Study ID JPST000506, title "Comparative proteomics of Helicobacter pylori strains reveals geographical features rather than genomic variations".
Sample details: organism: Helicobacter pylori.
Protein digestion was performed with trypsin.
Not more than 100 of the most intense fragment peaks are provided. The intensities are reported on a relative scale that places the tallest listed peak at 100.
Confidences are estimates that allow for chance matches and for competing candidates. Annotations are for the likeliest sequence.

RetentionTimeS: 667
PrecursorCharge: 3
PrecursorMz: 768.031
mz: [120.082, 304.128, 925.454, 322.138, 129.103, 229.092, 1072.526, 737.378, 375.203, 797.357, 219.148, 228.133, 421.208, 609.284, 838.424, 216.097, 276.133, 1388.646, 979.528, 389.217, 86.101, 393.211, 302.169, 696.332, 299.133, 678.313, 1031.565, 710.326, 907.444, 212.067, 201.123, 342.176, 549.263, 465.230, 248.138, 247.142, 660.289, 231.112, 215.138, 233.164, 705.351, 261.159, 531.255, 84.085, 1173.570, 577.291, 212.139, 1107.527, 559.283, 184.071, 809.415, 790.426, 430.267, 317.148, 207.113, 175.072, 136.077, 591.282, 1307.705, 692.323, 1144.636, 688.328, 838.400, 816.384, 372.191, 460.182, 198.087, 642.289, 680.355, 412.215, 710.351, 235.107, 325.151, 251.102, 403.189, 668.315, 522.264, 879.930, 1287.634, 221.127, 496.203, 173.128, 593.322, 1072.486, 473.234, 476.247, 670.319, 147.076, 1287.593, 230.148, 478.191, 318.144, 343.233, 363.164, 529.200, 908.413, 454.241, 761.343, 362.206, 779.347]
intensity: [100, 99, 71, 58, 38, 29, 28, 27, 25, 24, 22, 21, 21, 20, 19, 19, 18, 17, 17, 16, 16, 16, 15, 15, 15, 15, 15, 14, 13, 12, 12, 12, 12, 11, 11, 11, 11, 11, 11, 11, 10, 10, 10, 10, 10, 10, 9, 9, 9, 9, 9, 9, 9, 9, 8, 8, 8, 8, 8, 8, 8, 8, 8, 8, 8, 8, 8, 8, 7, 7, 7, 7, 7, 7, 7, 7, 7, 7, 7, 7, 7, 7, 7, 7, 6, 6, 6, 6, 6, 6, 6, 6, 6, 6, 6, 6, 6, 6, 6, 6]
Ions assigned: 120.08 -> imm(F) | 129.10 -> y1-H2O+ | 136.08 -> imm(Y) | 147.08 -> a2+ | 175.07 -> b2+ | 230.15 -> y2-CH4SO+ | 304.13 -> b3-H2O+ | 322.14 -> b3+ | 343.23 -> y3-CH4SO+ | 362.21 -> internal FLT | 363.16 -> internal NTF | 375.20 -> internal FVQ | 389.22 -> y3-H2O+ | 393.21 -> a4+ | 421.21 -> b4+ | 476.25 -> internal FLTN | 531.26 -> b5-H2O+ | 549.26 -> b5+ | 678.31 -> b6-H2O+ | 696.33 -> b6+ | 809.42 -> b7+ | 1107.53 -> b10-H2O+
Peptide call: SSFVQFLTNTFSTGSYQLM(ox)K
Confidence in the match: 0.90
Modified residues: oxidation on M19
Intensity explained: 35%
Bonds covered: 6 of 19
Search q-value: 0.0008
Taxon: Helicobacter pylori
Precursor neutral mass: 2301.071 Da